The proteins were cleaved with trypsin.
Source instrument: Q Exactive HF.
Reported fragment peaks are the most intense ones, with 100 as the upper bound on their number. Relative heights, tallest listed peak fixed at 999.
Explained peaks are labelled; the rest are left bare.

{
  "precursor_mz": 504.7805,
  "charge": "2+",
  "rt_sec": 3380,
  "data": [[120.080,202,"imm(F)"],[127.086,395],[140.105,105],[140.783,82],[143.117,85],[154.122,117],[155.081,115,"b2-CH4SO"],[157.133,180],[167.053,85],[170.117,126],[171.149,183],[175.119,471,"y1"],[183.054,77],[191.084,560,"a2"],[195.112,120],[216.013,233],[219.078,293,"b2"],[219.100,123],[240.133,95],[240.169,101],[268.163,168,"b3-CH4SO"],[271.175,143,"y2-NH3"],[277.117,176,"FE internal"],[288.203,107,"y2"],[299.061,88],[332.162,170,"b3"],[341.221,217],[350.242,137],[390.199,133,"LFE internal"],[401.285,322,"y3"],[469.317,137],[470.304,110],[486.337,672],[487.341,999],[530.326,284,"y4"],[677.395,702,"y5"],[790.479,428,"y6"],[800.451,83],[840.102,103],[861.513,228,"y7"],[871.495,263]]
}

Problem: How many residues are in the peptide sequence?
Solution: A total of 8 residues.

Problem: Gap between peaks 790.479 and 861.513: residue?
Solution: Here the gap is 71.034, a match for alanine (A) with its residue mass of 71.037.

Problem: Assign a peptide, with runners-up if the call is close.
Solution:
* M[+15.9949]ALFELIR	very high

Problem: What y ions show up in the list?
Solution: y1, y2, y3, y4, y5, y6 and y7.

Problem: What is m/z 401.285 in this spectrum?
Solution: Identity of m/z 401.285: y3 - the last 3 residues (LIR), charge 1+.

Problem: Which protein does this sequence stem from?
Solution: Rhamnogalacturonase A/B/Epimerase-like pectate lyase domain-containing protein (Aud_003060, A0A8E0QPP0, Aspergillus udagawae), residues 720 to 727 (other genes whose proteins hold it: 6).

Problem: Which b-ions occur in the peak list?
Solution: b2 and b3.